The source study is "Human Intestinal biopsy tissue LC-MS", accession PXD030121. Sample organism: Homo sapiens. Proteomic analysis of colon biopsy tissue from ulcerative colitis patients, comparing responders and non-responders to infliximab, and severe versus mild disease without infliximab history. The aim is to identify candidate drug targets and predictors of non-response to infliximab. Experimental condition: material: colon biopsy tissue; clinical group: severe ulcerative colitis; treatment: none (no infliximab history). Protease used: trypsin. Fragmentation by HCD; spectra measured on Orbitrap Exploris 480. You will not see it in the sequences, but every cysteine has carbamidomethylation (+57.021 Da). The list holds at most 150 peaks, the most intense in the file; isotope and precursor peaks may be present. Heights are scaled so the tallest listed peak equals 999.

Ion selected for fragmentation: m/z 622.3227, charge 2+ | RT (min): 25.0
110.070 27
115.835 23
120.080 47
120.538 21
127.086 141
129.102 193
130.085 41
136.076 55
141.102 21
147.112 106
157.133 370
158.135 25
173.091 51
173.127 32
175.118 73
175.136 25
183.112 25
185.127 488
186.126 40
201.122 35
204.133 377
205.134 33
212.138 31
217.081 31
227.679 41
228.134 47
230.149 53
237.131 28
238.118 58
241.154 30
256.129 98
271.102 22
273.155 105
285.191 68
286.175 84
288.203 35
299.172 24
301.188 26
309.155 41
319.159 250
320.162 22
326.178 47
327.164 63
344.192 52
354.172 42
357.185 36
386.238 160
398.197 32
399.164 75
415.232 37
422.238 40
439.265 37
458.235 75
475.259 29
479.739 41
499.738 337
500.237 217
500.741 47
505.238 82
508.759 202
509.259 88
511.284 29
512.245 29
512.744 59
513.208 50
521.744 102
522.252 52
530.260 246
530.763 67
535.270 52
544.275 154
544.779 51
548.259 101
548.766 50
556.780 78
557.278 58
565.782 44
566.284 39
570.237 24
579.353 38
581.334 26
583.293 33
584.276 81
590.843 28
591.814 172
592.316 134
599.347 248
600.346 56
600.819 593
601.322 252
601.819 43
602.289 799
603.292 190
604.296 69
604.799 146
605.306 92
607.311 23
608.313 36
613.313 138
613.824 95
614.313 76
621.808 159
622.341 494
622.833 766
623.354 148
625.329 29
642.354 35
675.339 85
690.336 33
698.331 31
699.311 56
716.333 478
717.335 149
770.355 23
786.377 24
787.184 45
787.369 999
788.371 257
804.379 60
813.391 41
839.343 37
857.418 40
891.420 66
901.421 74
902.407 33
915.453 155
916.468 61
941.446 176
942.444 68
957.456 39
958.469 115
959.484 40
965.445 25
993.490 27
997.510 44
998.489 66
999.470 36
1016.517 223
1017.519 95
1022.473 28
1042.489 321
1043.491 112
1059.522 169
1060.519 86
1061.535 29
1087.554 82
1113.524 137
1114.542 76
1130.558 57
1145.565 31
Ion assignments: y1-H2O+ = 129.102; y1-NH3+ = 130.085; y1+ = 147.112; a2+ = 157.133; a2+ isotope = 158.135; internal AT = 173.091; b2+ = 185.127; y2+ = 204.133; y2+ isotope = 205.134; internal TK(+43.01) = 273.155; b3+ = 286.175; y3+ = 319.159; y3+ isotope = 320.162; internal ATK(+43.01)-H2O = 326.178; internal ATK(+43.01) = 344.192; internal K(+43.01)AN = 357.185; internal PWD = 399.164; b4-H2O+ = 439.265; internal TK(+43.01)AN = 458.235; y8++ = 479.739; y4+ = 505.238; b5-NH3+ = 511.284; b9-NH3++ = 512.245; internal NPWD = 513.208; y9-NH3++ = 521.744; y9++ = 530.260; y9++ isotope = 530.763; y10-H2O++ = 556.780; y10-H2O++ isotope = 557.278; y10++ = 565.782; y10++ isotope = 566.284; y5-H2O+ = 584.276; y5+ = 602.289; y5+ isotope = 603.292; y5+ 2nd isotope = 604.296; precursor-H2O++ = 613.313; b6-NH3+ = 625.329; b6+ = 642.354; y6-NH3+ = 699.311; y6+ = 716.333; y6+ isotope = 717.335; y7+ = 787.369; y7+ isotope = 788.371; y8-NH3+ = 941.446; y8-NH3+ isotope = 942.444; y8+ = 958.469; y9-NH3+ = 1042.489; y9-NH3+ isotope = 1043.491; y9+ = 1059.522; y9+ isotope = 1060.519; y10-NH3+ = 1113.524; y10+ = 1130.558
Interpretation: IATK(+43.01)ANPWDGK
Est. probability: 90%
Chemical formula: C55H86N16O17
Backbone bonds with an ion: 10 of 10
Protein's organism: Homo sapiens
Neutral mass: 1242.631 Da
Order not fixed by the main ion series: none